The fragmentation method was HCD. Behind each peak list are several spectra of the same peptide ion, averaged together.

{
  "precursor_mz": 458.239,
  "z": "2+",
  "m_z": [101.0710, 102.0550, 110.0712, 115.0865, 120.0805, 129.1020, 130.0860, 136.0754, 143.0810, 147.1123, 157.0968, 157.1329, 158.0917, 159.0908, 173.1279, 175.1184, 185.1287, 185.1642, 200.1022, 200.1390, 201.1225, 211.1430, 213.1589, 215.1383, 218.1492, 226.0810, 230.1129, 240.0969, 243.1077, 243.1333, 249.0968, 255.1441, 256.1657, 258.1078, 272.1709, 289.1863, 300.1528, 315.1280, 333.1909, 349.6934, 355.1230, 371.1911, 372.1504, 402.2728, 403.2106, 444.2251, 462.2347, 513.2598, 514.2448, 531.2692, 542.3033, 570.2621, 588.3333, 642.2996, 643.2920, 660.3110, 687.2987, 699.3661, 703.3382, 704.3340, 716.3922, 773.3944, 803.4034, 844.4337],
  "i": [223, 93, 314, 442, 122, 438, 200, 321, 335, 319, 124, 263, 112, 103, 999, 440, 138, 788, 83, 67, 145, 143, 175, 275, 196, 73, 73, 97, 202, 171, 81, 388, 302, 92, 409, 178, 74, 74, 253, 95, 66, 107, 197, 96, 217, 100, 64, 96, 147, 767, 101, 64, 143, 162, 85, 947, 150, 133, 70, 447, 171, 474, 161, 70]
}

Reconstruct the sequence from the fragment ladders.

Precursor record: m/z 458.239 | charge 2+ | neutral mass 914.463 Da.

Here is the y series, read from the C-terminus and starting from water plus a proton (19.018):
y1 175.1184: +156.1006 = R
y2 272.1709: +97.0525 = P
y3 403.2106: +131.0397 = M
y4 531.2692: +128.0586 = Q
y5 660.3110: +129.0418 = E
y6 773.3944: +113.0834 = L/I
y7 844.4337: +71.0393 = A
Beyond the last y ion, up to the whole peptide (MH+): 71.04 = A

b ions: N-terminus first, starting mass one proton (1.007):
b2 143.0810: +142.0737 = a mass that would fit A + A
b3 256.1657: +113.0847 = L/I
b5 513.2598: +257.0941 = a gap that could be E + Q
Remainder from the last b ion to MH+ minus water: 384.20 = a gap (residues unknown)

The matching peptide is AALEQMPR; 914.464 Da is its calculated mass. These steps cannot tell L from I.

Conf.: almost certain, 99%
Interpreted peaks: 101.0710 (imm(Q)), 102.0550 (imm(E)), 115.0865 (a2), 143.0810 (b2), 158.0917 (y1-NH3), 175.1184 (y1), 255.1441 (y2-NH3), 256.1657 (b3), 272.1709 (y2), 371.1911 (internal-LEQ), 403.2106 (y3), 513.2598 (b5), 514.2448 (y4-NH3), 531.2692 (y4), 642.2996 (y5-H2O), 643.2920 (y5-H2O iso1), 660.3110 (y5), 773.3944 (y6), 844.4337 (y7)